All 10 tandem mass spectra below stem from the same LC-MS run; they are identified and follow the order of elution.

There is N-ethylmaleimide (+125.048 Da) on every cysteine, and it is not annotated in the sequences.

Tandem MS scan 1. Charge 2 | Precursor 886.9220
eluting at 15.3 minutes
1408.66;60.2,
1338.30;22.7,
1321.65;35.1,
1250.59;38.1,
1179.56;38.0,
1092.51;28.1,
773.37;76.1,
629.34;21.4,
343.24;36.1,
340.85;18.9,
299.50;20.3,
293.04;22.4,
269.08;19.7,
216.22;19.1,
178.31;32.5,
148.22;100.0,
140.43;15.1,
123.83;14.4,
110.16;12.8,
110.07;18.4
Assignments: y(3) +PVK = 343.24, y(13) = 1179.56, y(14) +A = 1250.59, y(16) +SA = 1408.66, y(17)++ +H = 773.37, Imm-H = 110.07
Possible identities:
  LNHSAASSGEGSSSSAPVK (0.90)
PTMs: none
Calculated monoisotopic mass: 1771.8337 Da
Precursor error: -2.4 ppm
Share of listed intensity explained: 41%
Cleavages seen: 5 of 18
Species: Rhodotorula toruloides
Precursor neutral mass: 1771.829 Da
Order taken from the database: L1-N2, S4-A5, S7-A16, P17-K19

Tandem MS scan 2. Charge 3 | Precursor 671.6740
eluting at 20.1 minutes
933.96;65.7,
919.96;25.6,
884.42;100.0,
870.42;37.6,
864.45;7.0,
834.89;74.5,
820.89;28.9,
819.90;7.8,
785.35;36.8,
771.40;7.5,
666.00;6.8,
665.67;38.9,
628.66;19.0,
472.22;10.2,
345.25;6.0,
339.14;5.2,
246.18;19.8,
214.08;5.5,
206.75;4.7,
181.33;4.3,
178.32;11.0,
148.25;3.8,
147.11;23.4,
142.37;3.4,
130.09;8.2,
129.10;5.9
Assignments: y(1) +K = 147.11, y(2) +V = 246.18, y(3) +V = 345.25, y(17)++ = 771.40, y(19)++ +GE = 864.45, y(20)+++ +R = 628.66, b(4) = 472.22, b(17)++ = 785.35, b(18)++ +V = 834.89, b(19)++ +V = 884.42, b(20)++ +V = 933.96, y(1)-H2O = 129.10, y(1)-NH3 = 130.09, p-H2O+++ = 665.67, p-NH3+++ = 666.00
Possible identities:
  ERGEGGSNRPSPSGSGGVVVK (0.90)
PTMs: none
Calculated monoisotopic mass: 2012.0035 Da
Precursor error: -1.7 ppm
Share of listed intensity explained: 76%
Cleavages seen: 7 of 20
Species: Rhodotorula toruloides
Precursor neutral mass: 2012.000 Da
Order taken from the database: G3-E4, G5-G17

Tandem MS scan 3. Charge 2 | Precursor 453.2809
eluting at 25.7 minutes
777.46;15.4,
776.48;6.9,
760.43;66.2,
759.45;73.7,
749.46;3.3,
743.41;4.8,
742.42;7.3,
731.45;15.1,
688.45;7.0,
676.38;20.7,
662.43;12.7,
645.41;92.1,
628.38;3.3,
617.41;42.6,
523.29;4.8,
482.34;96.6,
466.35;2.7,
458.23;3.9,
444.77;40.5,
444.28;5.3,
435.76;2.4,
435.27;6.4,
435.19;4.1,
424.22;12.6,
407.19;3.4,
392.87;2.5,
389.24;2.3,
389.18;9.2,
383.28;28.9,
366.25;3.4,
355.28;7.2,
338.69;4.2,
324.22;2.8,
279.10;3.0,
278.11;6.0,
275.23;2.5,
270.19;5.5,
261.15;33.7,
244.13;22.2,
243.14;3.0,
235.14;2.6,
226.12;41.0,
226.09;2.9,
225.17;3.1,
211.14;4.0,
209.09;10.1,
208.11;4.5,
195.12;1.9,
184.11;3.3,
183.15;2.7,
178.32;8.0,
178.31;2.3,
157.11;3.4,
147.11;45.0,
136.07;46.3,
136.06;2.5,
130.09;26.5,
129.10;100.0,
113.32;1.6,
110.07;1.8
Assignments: y(1) +K = 147.11, y(2) +N = 261.15, y(3) +Y = 424.22, y(4) +V = 523.29, y(6) +LI = 749.46, b(2) +RL = 270.19, b(3) +I = 383.28, b(4) +V = 482.34, b(5) +Y = 645.41, b(6) +N = 759.45, y(1)-H2O = 129.10, y(1)-NH3 = 130.09, y(2)-H2O = 243.14, y(2)-NH3 = 244.13, y(3)-NH3 = 407.19, b(3)-NH3 = 366.25, b(5)-NH3 = 628.38, b(6)-NH3 = 742.42, a(3) = 355.28, a(5) = 617.41, a(6) = 731.45, p-H2O++ = 444.28, p-NH3++ = 444.77, int. YN = 278.11, Imm-Y = 136.07
Possible identities:
  RLIVYNK (0.99)
PTMs: none
Calculated monoisotopic mass: 904.5494 Da
Precursor error: -2.4 ppm
Share of listed intensity explained: 73%
Cleavages seen: 6 of 6
Precursor neutral mass: 904.547 Da
Order taken from the database: none

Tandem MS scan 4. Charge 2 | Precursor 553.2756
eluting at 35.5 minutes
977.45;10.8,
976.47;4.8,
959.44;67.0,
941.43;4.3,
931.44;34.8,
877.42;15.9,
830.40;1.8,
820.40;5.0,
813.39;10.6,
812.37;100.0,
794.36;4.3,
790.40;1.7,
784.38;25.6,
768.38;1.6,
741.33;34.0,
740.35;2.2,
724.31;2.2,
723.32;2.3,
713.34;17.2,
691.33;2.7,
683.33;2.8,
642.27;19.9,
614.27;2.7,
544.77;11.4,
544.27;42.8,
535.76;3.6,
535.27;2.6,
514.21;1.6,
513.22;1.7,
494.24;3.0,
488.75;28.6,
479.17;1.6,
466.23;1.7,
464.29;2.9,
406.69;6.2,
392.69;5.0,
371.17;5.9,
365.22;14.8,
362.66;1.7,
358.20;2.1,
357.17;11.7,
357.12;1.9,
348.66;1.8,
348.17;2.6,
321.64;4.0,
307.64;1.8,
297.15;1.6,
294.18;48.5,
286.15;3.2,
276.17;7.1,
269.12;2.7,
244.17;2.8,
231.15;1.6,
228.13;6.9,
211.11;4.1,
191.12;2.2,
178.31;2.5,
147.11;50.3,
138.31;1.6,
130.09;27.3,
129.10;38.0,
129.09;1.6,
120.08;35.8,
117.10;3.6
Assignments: y(1) +K = 147.11, y(2) +F = 294.18, y(3) +A = 365.22, y(4) +V = 464.29, y(6) +CQ = 820.40, y(7)++ +R = 488.75, b(2) +ER = 286.15, b(3) +C = 514.21, b(4) +Q = 642.27, b(4)++ = 321.64, b(5) +V = 741.33, b(5)++ = 371.17, b(6) +A = 812.37, b(6)++ = 406.69, b(7) +F = 959.44, y(1)-H2O = 129.10, y(1)-NH3 = 130.09, y(2)-H2O = 276.17, b(2)-NH3 = 269.12, b(5)-H2O = 723.32, b(5)-NH3 = 724.31, b(5)-NH3++ = 362.66, b(6)-H2O = 794.36, b(7)-H2O = 941.43, a(4) = 614.27, a(5) = 713.34, a(6) = 784.38, a(7) = 931.44, p-H2O++ = 544.27, p-NH3++ = 544.77, int. QV = 228.13, int. CQ = 357.12, int. RCQ = 513.22, Imm-F = 120.08
Possible identities:
  ERCQVAFK (0.99)
PTMs: only the fixed ones
Calculated monoisotopic mass: 1104.5386 Da
Precursor error: -1.8 ppm
Share of listed intensity explained: 85%
Cleavages seen: 7 of 7
Precursor neutral mass: 1104.537 Da
Order taken from the database: none

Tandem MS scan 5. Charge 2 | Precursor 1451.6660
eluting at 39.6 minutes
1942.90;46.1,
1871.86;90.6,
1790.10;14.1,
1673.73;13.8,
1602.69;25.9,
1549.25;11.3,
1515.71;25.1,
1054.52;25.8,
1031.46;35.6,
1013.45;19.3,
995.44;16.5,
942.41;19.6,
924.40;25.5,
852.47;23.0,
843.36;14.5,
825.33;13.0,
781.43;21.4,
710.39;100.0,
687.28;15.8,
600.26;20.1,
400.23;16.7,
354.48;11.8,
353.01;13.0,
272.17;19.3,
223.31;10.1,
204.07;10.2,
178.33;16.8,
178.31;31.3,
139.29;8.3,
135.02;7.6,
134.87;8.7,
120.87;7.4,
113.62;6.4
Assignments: y(2) +PR = 272.17, y(3) +Q = 400.23, y(7) = 710.39, y(8) +A = 781.43, y(9) +A = 852.47, y(11) +SD = 1054.52, y(16) = 1515.71, y(20) = 1871.86, y(21) +A = 1942.90, b(7) = 600.26, b(8) +S = 687.28, b(12) = 1031.46, b(10)-H2O = 843.36, b(11)-H2O = 942.41, b(12)-H2O = 1013.45
Possible identities:
  GDVDAAASSSVAPTASGSSTESDAAPAAAQPR (0.90)
PTMs: none
Calculated monoisotopic mass: 2901.3224 Da
Precursor error: -1.7 ppm
Share of listed intensity explained: 66%
Cleavages seen: 11 of 31
Precursor neutral mass: 2901.317 Da
Order taken from the database: G1-A7, S9-V11, P13-S16, G17-E21, S22-D23, P26-A29, P31-R32

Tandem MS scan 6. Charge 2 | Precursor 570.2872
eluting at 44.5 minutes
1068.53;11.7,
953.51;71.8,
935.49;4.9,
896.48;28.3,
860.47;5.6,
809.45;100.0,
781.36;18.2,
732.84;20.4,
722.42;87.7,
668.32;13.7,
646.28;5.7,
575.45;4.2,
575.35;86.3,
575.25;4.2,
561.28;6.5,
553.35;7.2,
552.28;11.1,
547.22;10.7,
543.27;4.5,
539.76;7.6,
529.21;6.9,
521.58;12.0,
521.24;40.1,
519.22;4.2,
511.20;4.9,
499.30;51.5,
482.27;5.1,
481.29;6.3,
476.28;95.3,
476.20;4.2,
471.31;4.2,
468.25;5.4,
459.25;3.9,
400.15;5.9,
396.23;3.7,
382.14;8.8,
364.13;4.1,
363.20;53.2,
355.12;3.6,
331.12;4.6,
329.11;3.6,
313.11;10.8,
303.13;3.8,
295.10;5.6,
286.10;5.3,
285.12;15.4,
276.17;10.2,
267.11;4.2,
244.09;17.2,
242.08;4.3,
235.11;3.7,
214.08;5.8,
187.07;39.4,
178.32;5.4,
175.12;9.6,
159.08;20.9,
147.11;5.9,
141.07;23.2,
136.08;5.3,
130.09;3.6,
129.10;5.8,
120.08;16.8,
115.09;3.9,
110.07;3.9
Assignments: y(1) +R = 175.12, y(2) +T = 276.17, y(3) +S = 363.20, y(4) +L = 476.28, y(5) +V = 575.35, y(6) +F = 722.42, y(7) +S = 809.45, y(8) +S = 896.48, y(9) +G = 953.51, y(10) +D = 1068.53, b(2) +AD = 187.07, b(3) +G = 244.09, b(4) +S = 331.12, y(4)-NH3 = 459.25, y(7)-H2O++ = 396.23, y(9)-H2O = 935.49, y(9)-H2O++ = 468.25, b(4)-H2O = 313.11, b(5)-H2O = 400.15, b(6)-H2O = 547.22, b(7)-H2O = 646.28, a(2) = 159.08, a(4) = 303.13, p-H2O++ = 561.28, int. SF = 235.11, Imm-F = 120.08
Possible identities:
  ADGSSFVLSTR (0.99)
PTMs: none
Calculated monoisotopic mass: 1138.5619 Da
Precursor error: -1.8 ppm
Share of listed intensity explained: 67%
Cleavages seen: 10 of 10
Precursor neutral mass: 1138.560 Da
Order taken from the database: none

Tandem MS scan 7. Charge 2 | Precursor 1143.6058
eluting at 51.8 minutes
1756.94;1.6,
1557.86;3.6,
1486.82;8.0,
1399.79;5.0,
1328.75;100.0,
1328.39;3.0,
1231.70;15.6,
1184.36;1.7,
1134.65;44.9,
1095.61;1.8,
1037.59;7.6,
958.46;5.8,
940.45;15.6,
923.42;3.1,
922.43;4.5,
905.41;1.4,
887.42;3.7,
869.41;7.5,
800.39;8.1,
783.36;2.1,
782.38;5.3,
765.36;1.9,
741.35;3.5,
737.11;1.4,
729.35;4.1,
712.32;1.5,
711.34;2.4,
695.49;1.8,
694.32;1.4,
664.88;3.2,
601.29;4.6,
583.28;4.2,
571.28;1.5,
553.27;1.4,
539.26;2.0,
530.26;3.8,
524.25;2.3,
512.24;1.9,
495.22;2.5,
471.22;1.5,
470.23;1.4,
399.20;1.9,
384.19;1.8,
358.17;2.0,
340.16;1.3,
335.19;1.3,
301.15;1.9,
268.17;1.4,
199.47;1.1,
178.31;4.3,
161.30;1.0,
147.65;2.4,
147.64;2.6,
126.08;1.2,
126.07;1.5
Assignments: y(3) +TSK = 335.19, y(11) = 1037.59, y(12) +P = 1134.65, y(13) +P = 1231.70, y(14) +P = 1328.75, y(14)++ = 664.88, y(15) +A = 1399.79, y(16) +S = 1486.82, y(17) +A = 1557.86, y(19) +AQ = 1756.94, b(6) = 530.26, b(7) +A = 601.29, b(8) +Q = 729.35, b(9) +A = 800.39, b(10) +S = 887.42, b(11) +A = 958.46, b(5)-H2O = 384.19, b(6)-H2O = 512.24, b(7)-H2O = 583.28, b(8)-H2O = 711.34, b(8)-NH3 = 712.32, b(9)-H2O = 782.38, b(9)-NH3 = 783.36, b(10)-H2O = 869.41, b(11)-H2O = 940.45, int. PVA = 268.17, int. TAQ = 301.15, int. AQAS = 358.17, int. AQAQ = 399.20
Possible identities:
  SAATAQAQASAPPPPPPVAAAVTSK (0.90)
PTMs: none
Calculated monoisotopic mass: 2285.2016 Da
Precursor error: -2.0 ppm
Share of listed intensity explained: 83%
Cleavages seen: 10 of 24
Species: Rhodotorula toruloides
Precursor neutral mass: 2285.197 Da
Order taken from the database: S1-Q6, P15-V22, T23-K25

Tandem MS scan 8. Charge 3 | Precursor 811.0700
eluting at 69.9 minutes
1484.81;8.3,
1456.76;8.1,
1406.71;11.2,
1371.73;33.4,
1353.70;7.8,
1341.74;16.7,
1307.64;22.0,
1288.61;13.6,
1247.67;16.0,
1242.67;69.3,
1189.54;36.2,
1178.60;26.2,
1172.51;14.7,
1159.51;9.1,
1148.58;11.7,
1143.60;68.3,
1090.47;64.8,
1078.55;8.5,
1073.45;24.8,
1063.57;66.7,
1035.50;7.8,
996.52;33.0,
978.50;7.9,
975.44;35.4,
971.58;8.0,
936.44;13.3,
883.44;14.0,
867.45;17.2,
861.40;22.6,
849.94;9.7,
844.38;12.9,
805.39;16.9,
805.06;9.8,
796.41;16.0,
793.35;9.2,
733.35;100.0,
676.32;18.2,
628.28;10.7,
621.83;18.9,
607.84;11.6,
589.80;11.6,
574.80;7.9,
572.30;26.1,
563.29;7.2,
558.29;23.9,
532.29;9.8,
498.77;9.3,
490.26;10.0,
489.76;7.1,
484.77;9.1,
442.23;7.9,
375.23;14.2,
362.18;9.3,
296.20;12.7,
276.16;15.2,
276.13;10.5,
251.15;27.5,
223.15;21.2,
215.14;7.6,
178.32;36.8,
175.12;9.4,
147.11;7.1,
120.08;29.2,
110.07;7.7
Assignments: y(1) +R = 175.12, y(2) +T = 276.16, y(4) +DV = 490.26, y(6) +GE = 676.32, y(7) +G = 733.35, y(8) +Q = 861.40, y(9) +N = 975.44, y(10) +D = 1090.47, y(11) +V = 1189.54, y(12) +V = 1288.61, y(20)++ = 1078.55, b(2) +FQ = 276.13, b(7) = 796.41, b(8) +S = 883.44, b(8)++ = 442.23, b(9) +I = 996.52, b(9)++ = 498.77, b(10) +F = 1143.60, b(10)++ = 572.30, b(11) +V = 1242.67, b(11)++ = 621.83, b(12) +V = 1341.74, b(13) +D = 1456.76, b(15)++ +NQ = 849.94, y(8)-NH3 = 844.38, y(10)-NH3 = 1073.45, y(11)-NH3 = 1172.51, b(9)-H2O = 978.50, b(9)-H2O++ = 489.76, b(10)-H2O++ = 563.29, a(3) = 362.18, p-H2O+++ = 805.06, p-NH3+++ = 805.39, int. HL-CO = 223.15, int. HL = 251.15, Imm-H = 110.07, Imm-F = 120.08
Possible identities:
  FQNVGHLSIFVVDNQGGEDVTR (0.99)
PTMs: none
Calculated monoisotopic mass: 2430.1928 Da
Precursor error: -1.9 ppm
Share of listed intensity explained: 66%
Cleavages seen: 14 of 21
Precursor neutral mass: 2430.188 Da
Order taken from the database: F1-Q2, N3-L7, G17-E18, D19-V20

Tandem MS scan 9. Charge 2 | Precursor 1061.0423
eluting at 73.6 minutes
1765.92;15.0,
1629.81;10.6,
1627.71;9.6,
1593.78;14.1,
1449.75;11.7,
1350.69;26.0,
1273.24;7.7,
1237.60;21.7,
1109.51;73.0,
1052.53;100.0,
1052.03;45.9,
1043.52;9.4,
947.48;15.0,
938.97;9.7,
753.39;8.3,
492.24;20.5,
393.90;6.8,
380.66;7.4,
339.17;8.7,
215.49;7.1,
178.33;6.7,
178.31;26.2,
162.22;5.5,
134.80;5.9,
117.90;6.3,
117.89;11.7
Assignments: y(3) +WMR = 492.24, y(8) = 1109.51, y(9) +K = 1237.60, y(10) +L = 1350.69, y(11) +V = 1449.75, y(16)++ = 947.48, y(16)-NH3++ = 938.97, b(3)-NH3 = 339.17, b(8)-H2O = 753.39, p-H2O++ = 1052.03, p-NH3++ = 1052.53
Possible identities:
  QVQTAGSVLKPELYDWMR (0.90)
PTMs: none
Calculated monoisotopic mass: 2120.0725 Da
Precursor error: -1.1 ppm
Share of listed intensity explained: 69%
Cleavages seen: 6 of 17
Precursor neutral mass: 2120.070 Da
Order taken from the database: Q1-V2, Q3-S7, P11-D15, W16-R18

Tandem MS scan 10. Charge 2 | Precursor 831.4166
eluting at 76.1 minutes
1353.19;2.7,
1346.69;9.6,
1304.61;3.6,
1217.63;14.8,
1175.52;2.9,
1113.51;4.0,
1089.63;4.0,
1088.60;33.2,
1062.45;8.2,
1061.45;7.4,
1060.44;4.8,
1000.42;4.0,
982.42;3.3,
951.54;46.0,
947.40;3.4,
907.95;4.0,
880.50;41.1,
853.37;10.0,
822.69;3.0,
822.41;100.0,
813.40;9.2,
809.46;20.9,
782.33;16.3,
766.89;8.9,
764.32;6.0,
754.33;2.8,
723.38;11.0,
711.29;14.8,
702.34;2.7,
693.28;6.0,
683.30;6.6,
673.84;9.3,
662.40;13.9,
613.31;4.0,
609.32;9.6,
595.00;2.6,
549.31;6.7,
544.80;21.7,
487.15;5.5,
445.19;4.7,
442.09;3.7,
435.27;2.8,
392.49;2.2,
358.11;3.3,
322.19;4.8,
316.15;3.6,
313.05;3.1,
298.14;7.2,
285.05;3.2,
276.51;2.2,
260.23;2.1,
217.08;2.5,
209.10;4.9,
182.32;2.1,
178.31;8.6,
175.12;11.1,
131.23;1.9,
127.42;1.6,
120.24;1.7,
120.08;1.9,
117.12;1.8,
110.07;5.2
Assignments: y(1) +R = 175.12, y(2) +F = 322.19, y(3) +L = 435.27, y(4) +N = 549.31, y(5) +L = 662.40, y(6) +F = 809.46, y(7) +A = 880.50, y(8) +A = 951.54, y(9) +H = 1088.60, y(9)++ = 544.80, y(10) +E = 1217.63, y(10)++ = 609.32, y(11) +E = 1346.69, y(11)++ = 673.84, y(12)++ +V = 723.38, y(13)++ +S = 766.89, b(2) +ES = 217.08, b(3) +V = 316.15, b(4) +E = 445.19, b(6) +EH = 711.29, b(7) +A = 782.33, b(8) +A = 853.37, b(10) +FL = 1113.51, b(3)-H2O = 298.14, b(6)-H2O = 693.28, b(7)-H2O = 764.32, b(9)-H2O = 982.42, a(6) = 683.30, p-H2O++ = 822.41, int. HA = 209.10, Imm-H = 110.07, Imm-F = 120.08
Possible identities:
  ESVEEHAAFLNLFR (0.99)
PTMs: none
Calculated monoisotopic mass: 1660.8209 Da
Precursor error: -1.4 ppm
Share of listed intensity explained: 80%
Cleavages seen: 13 of 13
Precursor neutral mass: 1660.819 Da
Order taken from the database: none

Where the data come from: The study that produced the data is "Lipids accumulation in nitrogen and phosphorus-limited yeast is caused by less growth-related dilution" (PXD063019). Species listed for the study: Yarrowia lipolytica and Rhodotorula toruloides. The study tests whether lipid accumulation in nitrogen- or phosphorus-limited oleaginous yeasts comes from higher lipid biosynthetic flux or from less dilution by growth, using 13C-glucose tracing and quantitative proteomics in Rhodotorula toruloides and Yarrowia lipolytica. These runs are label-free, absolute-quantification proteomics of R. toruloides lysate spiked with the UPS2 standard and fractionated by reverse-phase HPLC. Cryomilled cells lysed in SDS, reduced, NEM-alkylated, methanol-chloroform precipitated, UPS2 spiked, LysC/trypsin digested, medium-pH reverse-phase fractionated into 24 fractions; label-free DDA on nLC-1200 with Orbitrap Fusion Lumos, 90-min gradient. Conditions of this sample: strain: IFO0880; material: cells; method: label-free data-dependent acquisition, Orbitrap Fusion Lumos. Digest: trypsin. Fragmentation used: HCD.